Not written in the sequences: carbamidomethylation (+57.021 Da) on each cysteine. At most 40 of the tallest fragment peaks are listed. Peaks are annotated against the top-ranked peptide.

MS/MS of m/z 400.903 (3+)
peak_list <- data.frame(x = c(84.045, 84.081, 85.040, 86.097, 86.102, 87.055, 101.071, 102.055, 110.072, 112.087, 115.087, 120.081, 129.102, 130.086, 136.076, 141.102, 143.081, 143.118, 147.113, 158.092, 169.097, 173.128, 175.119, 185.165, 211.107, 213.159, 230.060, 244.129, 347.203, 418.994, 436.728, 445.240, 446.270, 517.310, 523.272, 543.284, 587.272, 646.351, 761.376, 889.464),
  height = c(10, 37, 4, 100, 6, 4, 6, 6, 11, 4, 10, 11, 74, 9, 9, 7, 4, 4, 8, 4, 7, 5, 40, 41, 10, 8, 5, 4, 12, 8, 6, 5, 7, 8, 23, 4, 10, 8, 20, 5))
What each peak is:
175.119: y1
347.203: y3
446.270: y4
517.310: y5
646.351: y6
761.376: y7
889.464: y8
445.240: y8++
213.159: b2
158.092: y1-NH3
436.728: y8-NH3++
185.165: a2
244.129: int(KD)
84.045: imm E-H2O
84.081: imm K-NH3
86.097: imm L/I
102.055: imm E
112.087: imm R-NH3
Call: VIVKDEAVTAR
Confidence: very strong, 99%
Mods: none; Calculated monoisotopic mass: 1199.6874 Da; Bonds covered: 8 of 10; Observed mass: 1199.687 Da; Residues the ladder does not order: V1-I2, T9-A10

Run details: Protease for the digest: trypsin. The spectra come from Q Exactive, and fragmentation was by HCD.